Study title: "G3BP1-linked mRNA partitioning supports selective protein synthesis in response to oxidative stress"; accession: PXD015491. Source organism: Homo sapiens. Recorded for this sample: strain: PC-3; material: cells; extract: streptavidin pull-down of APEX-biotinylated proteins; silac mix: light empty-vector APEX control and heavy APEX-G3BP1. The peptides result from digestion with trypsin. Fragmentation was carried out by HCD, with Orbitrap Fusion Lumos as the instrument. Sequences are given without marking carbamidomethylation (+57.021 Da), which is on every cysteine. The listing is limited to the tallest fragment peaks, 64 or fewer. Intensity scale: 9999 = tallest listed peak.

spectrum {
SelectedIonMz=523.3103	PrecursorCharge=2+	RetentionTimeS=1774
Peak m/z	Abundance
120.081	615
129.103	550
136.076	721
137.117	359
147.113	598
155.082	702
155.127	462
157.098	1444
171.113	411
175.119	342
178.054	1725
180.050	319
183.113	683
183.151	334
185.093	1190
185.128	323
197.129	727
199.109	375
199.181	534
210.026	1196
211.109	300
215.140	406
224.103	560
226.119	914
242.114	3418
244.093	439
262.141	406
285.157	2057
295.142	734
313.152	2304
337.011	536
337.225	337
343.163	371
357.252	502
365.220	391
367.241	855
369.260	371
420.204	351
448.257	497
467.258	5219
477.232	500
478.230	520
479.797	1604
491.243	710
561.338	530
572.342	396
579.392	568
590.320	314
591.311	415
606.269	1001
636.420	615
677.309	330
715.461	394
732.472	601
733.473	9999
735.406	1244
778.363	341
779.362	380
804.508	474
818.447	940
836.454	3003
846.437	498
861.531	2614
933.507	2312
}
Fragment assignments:
y1 +K[Label:13C(6)15N(2)]	155.127
y3 +TL	369.260
y5 +PL	579.392
y6 +G	636.420
y7 +P	733.473
y7++	367.241
y8 +A	804.508
y9 +G	861.531
y10++ +P	479.797
b2 +SP	185.093
b3 +G	242.114
b4 +A	313.152
y1-H2O	137.117
y7-H2O	715.461
b3-H2O	224.103
b4-H2O	295.142
a2	157.098
a4	285.157
int PG	155.082
int LT-H2O	197.129
int LT	215.140
int PGA	226.119
int PGPL	365.220
Possible sequences:
1. SPGAPGPLTLK[Label:13C(6)15N(2)] (near certain, 99%)
Chemical formula: C41[13C]6H80N10[15N]2O14
Calculated mass: 1044.6059 Da
Mass error: +0.1 ppm
Intensity explained: 51%
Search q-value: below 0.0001
Measured neutral mass: 1044.606 Da